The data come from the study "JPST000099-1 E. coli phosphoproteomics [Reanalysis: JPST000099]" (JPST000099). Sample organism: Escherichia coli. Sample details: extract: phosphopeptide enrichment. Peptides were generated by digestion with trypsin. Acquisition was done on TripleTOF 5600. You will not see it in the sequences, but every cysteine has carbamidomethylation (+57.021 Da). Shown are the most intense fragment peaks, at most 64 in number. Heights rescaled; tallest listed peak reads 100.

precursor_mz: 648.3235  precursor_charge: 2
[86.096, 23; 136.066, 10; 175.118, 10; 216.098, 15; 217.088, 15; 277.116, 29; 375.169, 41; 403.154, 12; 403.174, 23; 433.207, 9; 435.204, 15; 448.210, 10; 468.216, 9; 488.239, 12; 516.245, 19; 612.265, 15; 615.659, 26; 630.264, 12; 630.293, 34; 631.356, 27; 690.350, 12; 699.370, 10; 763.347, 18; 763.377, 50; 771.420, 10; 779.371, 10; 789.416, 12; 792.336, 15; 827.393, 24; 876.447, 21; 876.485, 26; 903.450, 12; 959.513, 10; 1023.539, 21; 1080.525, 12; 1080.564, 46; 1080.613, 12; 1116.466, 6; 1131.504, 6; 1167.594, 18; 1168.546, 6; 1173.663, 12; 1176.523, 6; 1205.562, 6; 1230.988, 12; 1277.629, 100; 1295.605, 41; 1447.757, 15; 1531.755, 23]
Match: QSGFLDPVNYR
Conf.: 0.99
Also possible: none
Mods: none; Molecular formula: C58H86N16O18; Mass error: +1.4 ppm; Backbone bonds with an ion: 6 of 10; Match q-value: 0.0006; Protein's organism: Escherichia coli; Observed mass: 1294.632 Da; Order not fixed by the main ion series: D6-Y10
Matched peaks:
  175.12 y1
  763.38 y6
  876.45 y7
  1023.54 y8
  1080.56 y9
  1167.59 y10
  216.10 b2
  435.20 y3-NH3
  403.15 b4-NH3
  516.25 b5-NH3
  630.29 b6-H2O
  827.39 b8-NH3
  86.10 imm(L/I)